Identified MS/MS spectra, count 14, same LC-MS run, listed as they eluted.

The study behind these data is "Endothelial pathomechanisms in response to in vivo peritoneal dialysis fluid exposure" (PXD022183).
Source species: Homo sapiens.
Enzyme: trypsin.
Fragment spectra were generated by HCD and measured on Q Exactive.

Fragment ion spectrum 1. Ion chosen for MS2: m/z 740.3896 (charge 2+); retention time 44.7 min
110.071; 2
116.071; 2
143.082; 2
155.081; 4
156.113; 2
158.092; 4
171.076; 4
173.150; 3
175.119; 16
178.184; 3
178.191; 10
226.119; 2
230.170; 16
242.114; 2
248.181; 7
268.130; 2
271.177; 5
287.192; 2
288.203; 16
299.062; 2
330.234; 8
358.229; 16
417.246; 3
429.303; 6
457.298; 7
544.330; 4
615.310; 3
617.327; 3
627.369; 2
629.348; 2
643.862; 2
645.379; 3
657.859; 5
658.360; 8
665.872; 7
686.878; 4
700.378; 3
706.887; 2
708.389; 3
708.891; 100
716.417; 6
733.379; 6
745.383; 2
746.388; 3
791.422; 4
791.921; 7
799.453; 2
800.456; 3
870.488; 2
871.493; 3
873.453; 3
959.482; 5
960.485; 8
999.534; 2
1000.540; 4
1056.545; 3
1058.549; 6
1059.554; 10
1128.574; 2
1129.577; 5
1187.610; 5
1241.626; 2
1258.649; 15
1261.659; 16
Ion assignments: 175.119 -> y1, 288.203 -> y2, 417.246 -> y3, 617.327 -> y5, 358.229 -> b1, 457.298 -> b2, 544.330 -> b3, 645.379 -> b4, 716.417 -> b5, 158.092 -> y1-NH3, 271.177 -> y2-NH3, 959.482 -> y9-CH4SO, 1058.549 -> y10-CH4SO, 627.369 -> b4-H2O, 799.453 -> b6-CH4SO, 870.488 -> b7-CH4SO, 999.534 -> b8-CH4SO, 1128.574 -> b9-CH4SO, 330.234 -> a1, 429.303 -> a2, 708.389 -> precursor-CH4SO 2+, 230.170 -> cleaved tag
Call: [TMT6plex]-QVSTAM[Oxidation]AEEIR [99%]
Formula: C58[13C]4H107N16[15N]O22S
Theoretical neutral mass: 1478.7602 Da
Share of listed intensity explained: 32%
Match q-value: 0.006
Protein match: Mitofusin-2 (MFN2, O95140)

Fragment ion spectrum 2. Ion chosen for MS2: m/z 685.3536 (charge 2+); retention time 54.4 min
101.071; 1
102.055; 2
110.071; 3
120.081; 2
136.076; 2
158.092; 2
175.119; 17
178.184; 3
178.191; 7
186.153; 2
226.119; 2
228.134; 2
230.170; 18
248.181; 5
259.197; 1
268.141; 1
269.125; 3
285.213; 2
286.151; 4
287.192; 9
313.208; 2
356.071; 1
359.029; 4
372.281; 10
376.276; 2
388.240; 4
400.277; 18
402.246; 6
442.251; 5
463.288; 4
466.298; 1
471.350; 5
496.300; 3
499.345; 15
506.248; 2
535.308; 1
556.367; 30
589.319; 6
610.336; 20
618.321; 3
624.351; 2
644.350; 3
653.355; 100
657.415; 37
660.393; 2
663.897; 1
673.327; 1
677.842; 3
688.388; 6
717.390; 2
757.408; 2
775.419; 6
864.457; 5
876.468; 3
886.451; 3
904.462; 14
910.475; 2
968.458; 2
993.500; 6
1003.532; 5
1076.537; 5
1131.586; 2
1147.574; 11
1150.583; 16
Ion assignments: 175.119 -> y1, 402.246 -> y3, 618.321 -> y5, 717.390 -> y6, 864.457 -> y7, 993.500 -> y8, 506.248 -> b2, 968.458 -> b6, 158.092 -> y1-NH3, 286.151 -> y2-NH3, 442.251 -> b2-CH4SO, 589.319 -> b3-CH4SO, 688.388 -> b4-CH4SO, 775.419 -> b5-CH4SO, 904.462 -> b6-CH4SO, 1003.532 -> b7-CH4SO, 1131.586 -> b8-CH4SO, 653.355 -> precursor-CH4SO 2+, 101.071 -> Q immonium, 102.055 -> E immonium, 120.081 -> F immonium, 230.170 -> cleaved tag
Call: [TMT6plex]-M[Oxidation]EFVSEVQR [90%]
Formula: C56[13C]4H97N14[15N]O19S
Theoretical neutral mass: 1368.6910 Da
Share of listed intensity explained: 46%
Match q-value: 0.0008
Protein match: Small ribosomal subunit protein mS26 (MRPS26, Q9BYN8)

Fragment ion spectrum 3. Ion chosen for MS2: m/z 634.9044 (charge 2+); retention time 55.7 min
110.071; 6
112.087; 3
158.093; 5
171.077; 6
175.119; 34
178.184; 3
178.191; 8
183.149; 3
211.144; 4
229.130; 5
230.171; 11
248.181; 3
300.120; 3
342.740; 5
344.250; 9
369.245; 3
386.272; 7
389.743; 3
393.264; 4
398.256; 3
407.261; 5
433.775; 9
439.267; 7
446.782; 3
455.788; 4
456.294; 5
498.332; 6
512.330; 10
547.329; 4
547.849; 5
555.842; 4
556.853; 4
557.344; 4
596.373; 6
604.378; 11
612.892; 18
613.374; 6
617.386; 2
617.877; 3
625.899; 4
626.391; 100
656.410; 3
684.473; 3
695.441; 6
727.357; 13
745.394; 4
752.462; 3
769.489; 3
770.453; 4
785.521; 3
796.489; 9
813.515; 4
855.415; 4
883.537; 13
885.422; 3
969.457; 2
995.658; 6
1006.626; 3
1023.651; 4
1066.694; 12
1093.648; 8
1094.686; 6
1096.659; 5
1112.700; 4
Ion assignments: 175.119 -> y1, 456.294 -> y4, 557.344 -> y5, 656.410 -> y6, 770.453 -> y7, 883.537 -> y8, 386.272 -> b1, 813.515 -> b5, 407.261 -> b5 2+, 455.788 -> b6 2+, 1023.651 -> b7, 512.330 -> b7 2+, 1094.686 -> b8, 547.849 -> b8 2+, 158.093 -> y1-NH3, 229.130 -> y2-NH3, 439.267 -> y4-NH3, 596.373 -> b3-NH3, 695.441 -> b4-NH3, 796.489 -> b5-NH3, 398.256 -> b5-H2O 2+, 446.782 -> b6-H2O 2+, 1006.626 -> b7-NH3, 785.521 -> a5, 995.658 -> a7, 1066.694 -> a8, 625.899 -> precursor-H2O 2+, 626.391 -> precursor-NH3 2+, 183.149 -> internal-PL-CO, 211.144 -> internal-PL, 112.087 -> R-NH3 immonium, 230.171 -> cleaved tag
Call: [TMT6plex]-RLNVTPLAR [99%]
Formula: C53[13C]4H102N17[15N]O14
Theoretical neutral mass: 1267.7927 Da
Share of listed intensity explained: 64%
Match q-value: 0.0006
Protein match: Acetyl-CoA acetyltransferase, mitochondrial (ACAT1, P24752)

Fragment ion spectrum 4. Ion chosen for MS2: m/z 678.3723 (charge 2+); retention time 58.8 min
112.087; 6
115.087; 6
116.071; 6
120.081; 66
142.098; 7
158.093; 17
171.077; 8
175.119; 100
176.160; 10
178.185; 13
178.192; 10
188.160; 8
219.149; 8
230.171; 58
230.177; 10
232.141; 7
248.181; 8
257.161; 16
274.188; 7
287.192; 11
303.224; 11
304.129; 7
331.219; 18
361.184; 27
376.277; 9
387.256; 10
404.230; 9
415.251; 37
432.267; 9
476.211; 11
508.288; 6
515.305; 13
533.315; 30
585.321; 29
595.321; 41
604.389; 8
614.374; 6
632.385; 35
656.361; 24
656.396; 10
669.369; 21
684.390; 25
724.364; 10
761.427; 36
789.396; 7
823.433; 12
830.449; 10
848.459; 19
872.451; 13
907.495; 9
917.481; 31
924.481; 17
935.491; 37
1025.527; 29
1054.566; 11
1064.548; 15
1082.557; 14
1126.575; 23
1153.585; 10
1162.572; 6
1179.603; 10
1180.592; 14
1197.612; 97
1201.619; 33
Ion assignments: 175.119 -> y1, 274.188 -> y2, 508.288 -> y4, 595.321 -> y5, 724.364 -> y6, 823.433 -> y7, 924.481 -> y8, 1025.527 -> y9, 331.219 -> b1, 432.267 -> b2, 533.315 -> b3, 632.385 -> b4, 761.427 -> b5, 848.459 -> b6, 935.491 -> b7, 1082.557 -> b8, 158.093 -> y1-NH3, 257.161 -> y2-NH3, 404.230 -> y3-NH3, 515.305 -> b3-H2O, 614.374 -> b4-H2O, 830.449 -> b6-H2O, 917.481 -> b7-H2O, 1064.548 -> b8-H2O, 303.224 -> a1, 604.389 -> a4, 907.495 -> a7, 1054.566 -> a8, 669.369 -> precursor-H2O 2+, 112.087 -> R-NH3 immonium, 120.081 -> F immonium, 230.171 -> cleaved tag
Call: [TMT6plex]-TTTVESSFVR [99%]
Formula: C56[13C]4H99N14[15N]O20
Theoretical neutral mass: 1354.7295 Da
Share of listed intensity explained: 59%
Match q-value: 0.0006
Protein match: Smoothelin (SMTN, P53814)

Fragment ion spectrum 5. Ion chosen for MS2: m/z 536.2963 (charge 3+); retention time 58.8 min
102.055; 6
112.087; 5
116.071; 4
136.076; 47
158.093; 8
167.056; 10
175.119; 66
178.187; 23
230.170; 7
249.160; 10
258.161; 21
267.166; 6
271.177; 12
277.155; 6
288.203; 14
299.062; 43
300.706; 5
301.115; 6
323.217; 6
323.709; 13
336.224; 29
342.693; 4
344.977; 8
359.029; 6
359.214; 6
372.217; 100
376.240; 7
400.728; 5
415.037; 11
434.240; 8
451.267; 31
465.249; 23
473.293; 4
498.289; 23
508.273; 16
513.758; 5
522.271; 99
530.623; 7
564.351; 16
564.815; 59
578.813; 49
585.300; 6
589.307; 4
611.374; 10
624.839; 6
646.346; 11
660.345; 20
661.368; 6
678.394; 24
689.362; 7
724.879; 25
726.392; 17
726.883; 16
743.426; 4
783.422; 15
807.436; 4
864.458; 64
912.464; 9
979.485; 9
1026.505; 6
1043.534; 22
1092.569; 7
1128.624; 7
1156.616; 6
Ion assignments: 175.119 -> y1, 288.203 -> y2, 451.267 -> y3, 564.351 -> y4, 678.394 -> y5, 807.436 -> y6, 864.458 -> y7, 979.485 -> y8, 1092.569 -> y9, 624.839 -> y10 2+, 359.214 -> b1, 258.161 -> b2 2+, 743.426 -> b4, 372.217 -> b4 2+, 400.728 -> b5 2+, 465.249 -> b6 2+, 1043.534 -> b7, 522.271 -> b7 2+, 1156.616 -> b8, 578.813 -> b8 2+, 660.345 -> b9 2+, 158.093 -> y1-NH3, 271.177 -> y2-NH3, 434.240 -> y3-NH3, 661.368 -> y5-NH3, 498.289 -> b2-NH3, 611.374 -> b3-NH3, 783.422 -> b5-NH3, 912.464 -> b6-NH3, 1026.505 -> b7-NH3, 513.758 -> b7-NH3 2+, 1128.624 -> a8, 530.623 -> precursor-NH3 3+, 249.160 -> internal-IY-CO, 277.155 -> internal-IY, 301.115 -> internal-GEN, 102.055 -> E immonium, 112.087 -> R-NH3 immonium, 136.076 -> Y immonium, 230.170 -> cleaved tag
Call: [TMT6plex]-ERLDGENIYIR [99%]
Formula: C67[13C]4H116N19[15N]O22
Theoretical neutral mass: 1605.8678 Da
Share of listed intensity explained: 70%
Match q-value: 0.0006
Protein match: Protein 4.1 (EPB41, P11171)

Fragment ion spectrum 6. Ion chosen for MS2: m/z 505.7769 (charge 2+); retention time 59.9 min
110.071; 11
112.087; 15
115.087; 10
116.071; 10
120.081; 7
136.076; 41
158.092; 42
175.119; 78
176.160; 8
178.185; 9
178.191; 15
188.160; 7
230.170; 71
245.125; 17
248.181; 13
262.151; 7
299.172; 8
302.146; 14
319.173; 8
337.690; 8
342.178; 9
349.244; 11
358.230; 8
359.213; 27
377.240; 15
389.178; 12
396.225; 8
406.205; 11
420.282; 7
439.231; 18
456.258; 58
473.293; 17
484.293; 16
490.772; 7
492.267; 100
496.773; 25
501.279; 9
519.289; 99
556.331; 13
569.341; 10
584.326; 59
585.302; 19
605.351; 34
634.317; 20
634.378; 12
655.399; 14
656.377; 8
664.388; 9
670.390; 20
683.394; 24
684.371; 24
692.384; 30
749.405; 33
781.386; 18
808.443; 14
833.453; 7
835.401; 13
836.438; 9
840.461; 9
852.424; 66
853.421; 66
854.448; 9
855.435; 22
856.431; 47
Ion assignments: 175.119 -> y1, 262.151 -> y2, 319.173 -> y3, 406.205 -> y4, 519.289 -> y5, 634.317 -> y6, 377.240 -> b1, 492.267 -> b2, 605.351 -> b3, 692.384 -> b4, 749.405 -> b5, 836.438 -> b6, 158.092 -> y1-NH3, 245.125 -> y2-NH3, 302.146 -> y3-NH3, 389.178 -> y4-NH3, 501.279 -> y5-H2O, 349.244 -> a1, 664.388 -> a4, 808.443 -> a6, 496.773 -> precursor-H2O 2+, 112.087 -> R-NH3 immonium, 120.081 -> F immonium, 230.170 -> cleaved tag
Call: [TMT6plex]-FDLSGSR [99%]
Formula: C41[13C]4H72N11[15N]O14
Theoretical neutral mass: 1009.5395 Da
Share of listed intensity explained: 47%
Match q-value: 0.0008
Protein match: Kelch repeat and BTB domain-containing protein 11 (KBTBD11, O94819)

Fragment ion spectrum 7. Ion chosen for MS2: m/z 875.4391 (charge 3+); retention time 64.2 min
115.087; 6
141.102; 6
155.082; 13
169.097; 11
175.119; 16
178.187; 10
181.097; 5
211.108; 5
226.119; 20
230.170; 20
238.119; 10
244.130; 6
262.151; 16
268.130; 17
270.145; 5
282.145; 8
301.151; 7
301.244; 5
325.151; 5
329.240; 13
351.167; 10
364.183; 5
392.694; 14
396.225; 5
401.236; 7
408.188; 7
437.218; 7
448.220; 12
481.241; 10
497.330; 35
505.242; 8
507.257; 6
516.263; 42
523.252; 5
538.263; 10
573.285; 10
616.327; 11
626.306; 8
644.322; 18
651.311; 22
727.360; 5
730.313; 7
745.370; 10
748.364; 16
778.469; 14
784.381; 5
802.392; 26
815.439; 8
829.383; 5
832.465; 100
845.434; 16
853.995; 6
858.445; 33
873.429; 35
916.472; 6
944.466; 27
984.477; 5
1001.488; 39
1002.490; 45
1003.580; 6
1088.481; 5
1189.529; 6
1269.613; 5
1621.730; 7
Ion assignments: 175.119 -> y1, 262.151 -> y2, 730.313 -> y6, 829.383 -> y7, 1088.481 -> y9, 1189.529 -> y10, 1621.730 -> y14, 329.240 -> b1, 497.330 -> b3, 778.469 -> b6, 1003.580 -> b8, 301.244 -> a1, 230.170 -> cleaved tag
Call: [TMT6plex]-VPAPPSPQPATYTC[Carbamidomethyl]VVSHEDSR [90%]
Formula: C111[13C]4H179N30[15N]O37S
Theoretical neutral mass: 2623.2903 Da
Share of listed intensity explained: 17%
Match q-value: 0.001

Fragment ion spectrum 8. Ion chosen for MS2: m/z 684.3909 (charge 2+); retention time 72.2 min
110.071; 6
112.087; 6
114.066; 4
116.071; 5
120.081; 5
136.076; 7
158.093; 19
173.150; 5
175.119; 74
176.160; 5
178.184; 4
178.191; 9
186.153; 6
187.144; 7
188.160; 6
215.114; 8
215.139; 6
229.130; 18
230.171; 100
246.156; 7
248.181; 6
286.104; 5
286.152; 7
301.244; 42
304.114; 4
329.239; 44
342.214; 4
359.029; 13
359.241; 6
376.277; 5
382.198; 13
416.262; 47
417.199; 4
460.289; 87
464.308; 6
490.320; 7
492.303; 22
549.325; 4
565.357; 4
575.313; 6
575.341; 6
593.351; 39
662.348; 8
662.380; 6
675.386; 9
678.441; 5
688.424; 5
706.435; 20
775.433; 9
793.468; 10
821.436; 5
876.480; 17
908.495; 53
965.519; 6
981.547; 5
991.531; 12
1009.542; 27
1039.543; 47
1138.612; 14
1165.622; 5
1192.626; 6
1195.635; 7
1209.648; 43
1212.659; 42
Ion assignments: 175.119 -> y1, 246.156 -> y2, 359.241 -> y3, 460.289 -> y4, 575.313 -> y5, 662.348 -> y6, 775.433 -> y7, 876.480 -> y8, 1039.543 -> y9, 329.239 -> b1, 492.303 -> b2, 593.351 -> b3, 706.435 -> b4, 793.468 -> b5, 908.495 -> b6, 1009.542 -> b7, 158.093 -> y1-NH3, 229.130 -> y2-NH3, 342.214 -> y3-NH3, 575.341 -> b3-H2O, 688.424 -> b4-H2O, 991.531 -> b7-H2O, 301.244 -> a1, 464.308 -> a2, 565.357 -> a3, 678.441 -> a4, 981.547 -> a7, 675.386 -> precursor-H2O 2+, 187.144 -> internal-TI-CO, 215.139 -> internal-TI, 286.104 -> internal-SDT-H2O, 304.114 -> internal-SDT, 417.199 -> internal-TISD, 112.087 -> R-NH3 immonium, 136.076 -> Y immonium, 230.171 -> cleaved tag
Call: [TMT6plex]-VYTISDTIAR [99%]
Formula: C58[13C]4H103N14[15N]O19
Theoretical neutral mass: 1366.7659 Da
Share of listed intensity explained: 72%
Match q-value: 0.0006
Protein match: Leucine--tRNA ligase, mitochondrial (LARS2, Q15031)

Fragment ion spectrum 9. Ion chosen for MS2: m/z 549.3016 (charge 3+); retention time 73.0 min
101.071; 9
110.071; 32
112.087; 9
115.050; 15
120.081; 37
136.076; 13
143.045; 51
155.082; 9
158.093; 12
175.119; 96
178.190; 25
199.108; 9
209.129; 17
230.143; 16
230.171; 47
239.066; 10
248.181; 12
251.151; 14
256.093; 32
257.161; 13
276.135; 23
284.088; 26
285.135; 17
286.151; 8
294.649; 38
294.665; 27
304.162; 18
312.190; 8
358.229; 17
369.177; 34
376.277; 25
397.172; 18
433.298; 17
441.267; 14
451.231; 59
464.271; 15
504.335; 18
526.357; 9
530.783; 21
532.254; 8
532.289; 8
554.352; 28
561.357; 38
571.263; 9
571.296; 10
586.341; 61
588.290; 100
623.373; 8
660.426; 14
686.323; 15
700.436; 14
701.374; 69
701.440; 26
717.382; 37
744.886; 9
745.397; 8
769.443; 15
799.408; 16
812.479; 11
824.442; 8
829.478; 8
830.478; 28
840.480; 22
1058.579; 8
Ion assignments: 175.119 -> y1, 230.143 -> y3 2+, 294.665 -> y4 2+, 530.783 -> y8 2+, 358.229 -> b1, 586.341 -> b3, 717.382 -> b4, 1058.579 -> b7, 158.093 -> y1-NH3, 441.267 -> y3-H2O, 571.296 -> y4-NH3, 286.151 -> y4-NH3 2+, 686.323 -> y5-NH3, 799.408 -> y6-NH3, 101.071 -> Q immonium, 112.087 -> R-NH3 immonium, 230.171 -> cleaved tag
Call: [TMT6plex]-QLDMILDEQRR [99%]
Formula: C66[13C]4H121N20[15N]O22S
Theoretical neutral mass: 1644.8820 Da
Share of listed intensity explained: 29%
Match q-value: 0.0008
Protein match: Protein ERGIC-53 (LMAN1, P49257)

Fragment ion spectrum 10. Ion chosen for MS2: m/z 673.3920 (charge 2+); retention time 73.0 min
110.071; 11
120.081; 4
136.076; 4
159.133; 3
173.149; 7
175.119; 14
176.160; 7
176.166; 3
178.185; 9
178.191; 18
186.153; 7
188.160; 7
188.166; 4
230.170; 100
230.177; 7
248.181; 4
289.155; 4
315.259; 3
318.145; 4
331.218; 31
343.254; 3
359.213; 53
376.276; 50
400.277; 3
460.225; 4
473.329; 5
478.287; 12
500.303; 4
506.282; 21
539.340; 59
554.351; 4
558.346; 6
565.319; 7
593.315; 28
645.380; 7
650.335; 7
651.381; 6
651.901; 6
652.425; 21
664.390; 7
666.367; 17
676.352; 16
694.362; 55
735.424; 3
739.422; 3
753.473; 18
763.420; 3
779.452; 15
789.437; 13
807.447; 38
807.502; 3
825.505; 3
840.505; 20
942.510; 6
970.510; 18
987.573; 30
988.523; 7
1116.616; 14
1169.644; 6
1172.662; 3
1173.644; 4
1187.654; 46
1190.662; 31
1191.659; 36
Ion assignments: 376.276 -> y1, 539.340 -> y2, 652.425 -> y3, 753.473 -> y4, 840.505 -> y5, 987.573 -> y6, 359.213 -> b1, 506.282 -> b2, 593.315 -> b3, 694.362 -> b4, 807.447 -> b5, 970.510 -> b6, 676.352 -> b4-H2O, 789.437 -> b5-H2O, 331.218 -> a1, 478.287 -> a2, 565.319 -> a3, 666.367 -> a4, 779.452 -> a5, 942.510 -> a6, 664.390 -> precursor-H2O 2+, 120.081 -> F immonium, 136.076 -> Y immonium, 230.170 -> cleaved tag
Call: [TMT6plex]-EFSTIYK[TMT6plex] [99%]
Formula: C58[13C]8H102N10[15N]2O17
Theoretical neutral mass: 1344.7695 Da
Share of listed intensity explained: 66%
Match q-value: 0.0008
Protein match: Spectrin alpha chain, erythrocytic 1 (SPTA1, P02549)

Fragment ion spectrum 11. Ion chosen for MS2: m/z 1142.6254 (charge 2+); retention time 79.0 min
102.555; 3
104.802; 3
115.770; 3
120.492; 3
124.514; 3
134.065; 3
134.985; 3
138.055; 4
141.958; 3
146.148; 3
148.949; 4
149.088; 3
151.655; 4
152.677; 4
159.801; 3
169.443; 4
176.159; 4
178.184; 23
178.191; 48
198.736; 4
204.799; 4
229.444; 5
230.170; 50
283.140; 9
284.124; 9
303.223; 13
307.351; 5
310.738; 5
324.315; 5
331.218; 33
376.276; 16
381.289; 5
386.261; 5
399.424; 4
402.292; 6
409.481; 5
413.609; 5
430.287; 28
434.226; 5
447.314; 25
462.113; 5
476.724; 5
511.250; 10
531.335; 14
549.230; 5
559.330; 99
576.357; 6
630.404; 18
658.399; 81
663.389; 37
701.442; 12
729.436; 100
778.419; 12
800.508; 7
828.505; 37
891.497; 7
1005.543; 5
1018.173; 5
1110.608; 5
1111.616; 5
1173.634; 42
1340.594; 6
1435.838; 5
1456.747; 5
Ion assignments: 376.276 -> y1, 447.314 -> y2, 576.357 -> y3, 663.389 -> y4, 778.419 -> y5, 891.497 -> y6, 1005.543 -> y7, 1173.634 -> y9, 1456.747 -> y12, 331.218 -> b1, 430.287 -> b2, 559.330 -> b3, 658.399 -> b4, 729.436 -> b5, 828.505 -> b6, 1111.616 -> b9, 303.223 -> a1, 402.292 -> a2, 531.335 -> a3, 630.404 -> a4, 701.442 -> a5, 800.508 -> a6, 283.140 -> internal-PAN, 284.124 -> internal-PAD, 511.250 -> internal-PANLD, 230.170 -> cleaved tag
Call: [TMT6plex]-TVEVAVPADPANLDSEAK[TMT6plex] [99%]
Formula: C94[13C]8H168N22[15N]2O34
Theoretical neutral mass: 2283.2364 Da
Share of listed intensity explained: 76%
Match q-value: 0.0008
Protein match: Acetyl-CoA carboxylase 2 (ACACB, O00763)

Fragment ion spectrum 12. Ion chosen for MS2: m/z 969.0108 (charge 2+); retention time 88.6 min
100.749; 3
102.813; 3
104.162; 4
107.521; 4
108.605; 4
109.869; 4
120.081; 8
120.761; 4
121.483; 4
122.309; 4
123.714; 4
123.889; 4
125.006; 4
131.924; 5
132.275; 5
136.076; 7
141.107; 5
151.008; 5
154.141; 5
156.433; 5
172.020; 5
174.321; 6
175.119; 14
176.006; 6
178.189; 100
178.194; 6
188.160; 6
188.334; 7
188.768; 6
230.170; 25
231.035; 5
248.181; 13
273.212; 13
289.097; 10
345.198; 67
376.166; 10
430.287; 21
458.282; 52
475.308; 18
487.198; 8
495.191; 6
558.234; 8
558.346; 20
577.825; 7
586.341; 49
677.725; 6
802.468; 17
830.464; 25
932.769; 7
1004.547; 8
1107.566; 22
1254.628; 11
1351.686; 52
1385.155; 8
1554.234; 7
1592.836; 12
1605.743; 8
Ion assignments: 175.119 -> y1, 1107.566 -> y9, 1254.628 -> y10, 1351.686 -> y11, 1592.836 -> y13, 345.198 -> b1, 458.282 -> b2, 586.341 -> b3, 830.464 -> b5, 430.287 -> a2, 558.346 -> a3, 802.468 -> a5, 289.097 -> internal-C[Carbamidomethyl]Q, 487.198 -> internal-PTC[Carbamidomethyl]Q, 558.234 -> internal-PTC[Carbamidomethyl]QA, 120.081 -> F immonium, 136.076 -> Y immonium, 230.170 -> cleaved tag
Call: [TMT6plex]-DLQPFPTC[Carbamidomethyl]QALVYR [90%]
Formula: C85[13C]4H138N21[15N]O24S
Theoretical neutral mass: 1936.0080 Da
Share of listed intensity explained: 56%
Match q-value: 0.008
Protein match: Ribosome biogenesis protein BOP1 (BOP1, Q14137)

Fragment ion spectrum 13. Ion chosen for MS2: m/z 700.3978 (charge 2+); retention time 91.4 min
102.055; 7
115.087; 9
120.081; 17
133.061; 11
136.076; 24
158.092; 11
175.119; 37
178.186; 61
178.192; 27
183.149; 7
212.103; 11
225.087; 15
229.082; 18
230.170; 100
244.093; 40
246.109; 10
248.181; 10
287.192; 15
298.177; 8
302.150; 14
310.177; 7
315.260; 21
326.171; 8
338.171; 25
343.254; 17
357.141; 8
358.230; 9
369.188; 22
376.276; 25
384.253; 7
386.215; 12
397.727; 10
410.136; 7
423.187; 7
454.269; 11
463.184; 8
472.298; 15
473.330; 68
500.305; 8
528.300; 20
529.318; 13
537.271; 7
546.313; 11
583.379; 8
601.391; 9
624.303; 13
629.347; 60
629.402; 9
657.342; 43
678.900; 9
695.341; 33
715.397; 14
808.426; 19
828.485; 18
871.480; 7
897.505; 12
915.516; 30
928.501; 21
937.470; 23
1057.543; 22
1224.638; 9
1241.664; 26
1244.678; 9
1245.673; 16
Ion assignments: 175.119 -> y1, 386.215 -> y3, 871.480 -> y7, 928.501 -> y8, 1057.543 -> y9, 343.254 -> b1, 472.298 -> b2, 529.318 -> b3, 715.397 -> b4, 828.485 -> b5, 915.516 -> b6, 158.092 -> y1-NH3, 369.188 -> y3-NH3, 897.505 -> b6-H2O, 315.260 -> a1, 102.055 -> E immonium, 230.170 -> cleaved tag
Call: [TMT6plex]-IEGWLSVPNR [99%]
Formula: C61[13C]4H103N16[15N]O17
Theoretical neutral mass: 1398.7822 Da
Share of listed intensity explained: 31%
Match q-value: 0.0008
Protein match: Rho-associated protein kinase 1 (ROCK1, Q13464)

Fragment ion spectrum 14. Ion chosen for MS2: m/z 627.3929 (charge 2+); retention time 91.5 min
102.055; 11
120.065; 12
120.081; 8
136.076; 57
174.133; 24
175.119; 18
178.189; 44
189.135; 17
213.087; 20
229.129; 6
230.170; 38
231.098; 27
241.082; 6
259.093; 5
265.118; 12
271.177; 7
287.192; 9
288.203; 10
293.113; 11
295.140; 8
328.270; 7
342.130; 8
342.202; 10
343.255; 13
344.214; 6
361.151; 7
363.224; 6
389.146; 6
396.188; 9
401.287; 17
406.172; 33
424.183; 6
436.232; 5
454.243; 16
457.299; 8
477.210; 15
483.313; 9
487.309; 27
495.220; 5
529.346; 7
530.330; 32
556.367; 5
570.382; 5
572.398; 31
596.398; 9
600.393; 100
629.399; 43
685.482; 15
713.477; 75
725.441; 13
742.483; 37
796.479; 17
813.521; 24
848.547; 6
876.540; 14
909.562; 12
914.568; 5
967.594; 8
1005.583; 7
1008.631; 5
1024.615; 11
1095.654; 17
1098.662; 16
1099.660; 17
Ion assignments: 175.119 -> y1, 529.346 -> y5, 967.594 -> y9, 287.192 -> b1, 483.313 -> b3, 596.398 -> b4, 725.441 -> b5, 796.479 -> b6, 909.562 -> b7, 1008.631 -> b8, 229.129 -> y2-NH3, 102.055 -> E immonium, 230.170 -> cleaved tag
Call: [TMT6plex]-GPVLEALVAR [90%]
Formula: C54[13C]4H101N14[15N]O15
Theoretical neutral mass: 1252.7706 Da
Share of listed intensity explained: 15%
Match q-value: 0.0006
Protein match: U5 small nuclear ribonucleoprotein 200 kDa helicase (SNRNP200, O75643)